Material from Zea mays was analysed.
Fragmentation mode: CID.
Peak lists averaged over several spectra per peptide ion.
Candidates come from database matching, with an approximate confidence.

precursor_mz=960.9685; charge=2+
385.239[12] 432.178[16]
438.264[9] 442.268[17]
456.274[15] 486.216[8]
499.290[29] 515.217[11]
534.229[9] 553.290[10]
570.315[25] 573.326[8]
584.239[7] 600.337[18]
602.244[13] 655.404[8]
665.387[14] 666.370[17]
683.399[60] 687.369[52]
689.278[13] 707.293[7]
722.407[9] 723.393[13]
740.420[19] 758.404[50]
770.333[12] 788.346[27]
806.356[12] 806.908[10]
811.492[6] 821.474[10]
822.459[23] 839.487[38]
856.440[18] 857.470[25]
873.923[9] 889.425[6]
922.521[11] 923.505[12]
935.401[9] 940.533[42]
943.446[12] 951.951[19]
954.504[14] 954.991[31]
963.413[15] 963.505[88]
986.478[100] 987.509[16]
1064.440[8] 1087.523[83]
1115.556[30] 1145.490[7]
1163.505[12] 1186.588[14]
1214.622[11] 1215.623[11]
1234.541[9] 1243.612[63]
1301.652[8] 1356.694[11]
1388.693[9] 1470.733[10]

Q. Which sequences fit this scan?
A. {"SSWATSSVEEVASTGPGIR": 0.99}

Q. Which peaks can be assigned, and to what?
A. b(4) at 432.178, y(4) at 442.268, y(5) at 499.290, b(5)-H2O at 515.217, y(6) at 600.337, b(6)-H2O at 602.244, y(7) at 687.369, b(7)-H2O at 689.278, b(7) at 707.293, y(8) at 758.404, b(8)-H2O at 788.346, b(8) at 806.356, y(9) at 857.470, y(17) 2+ at 873.923, b(9) at 935.401, p-H2O 2+ at 951.951, b(10) at 1064.440, y(11) at 1115.556, b(11)-H2O at 1145.490, b(11) at 1163.505, y(12) at 1214.622, y(12) isotope at 1215.623, b(12) at 1234.541, y(13) at 1301.652, y(14) at 1388.693

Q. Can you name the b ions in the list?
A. b4, b7, b8, b9, b10, b11 and b12.